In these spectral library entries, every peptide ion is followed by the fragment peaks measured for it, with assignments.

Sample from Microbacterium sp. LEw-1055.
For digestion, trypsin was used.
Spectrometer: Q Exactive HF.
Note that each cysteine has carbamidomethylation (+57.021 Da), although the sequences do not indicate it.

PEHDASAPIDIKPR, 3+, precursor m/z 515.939
110.072	100	imm(H)
129.066	13	?
129.103	91	?
143.082	13	?
169.061	18	?
175.119	62	y1
183.149	45	?
186.087	56	?
187.071	11	int DA
199.108	15	a2
213.260	17	?
253.093	20	int HD
255.144	19	y2-17
272.171	81	y2
326.172	17	int PID
400.266	37	y3
479.187	12	b4
513.352	80	y4
550.227	12	b5
628.381	94	y5
637.254	11	b6
690.285	21	b7-18
708.295	51	b7
741.458	21	y6
838.517	22	y7
Conf.: very strong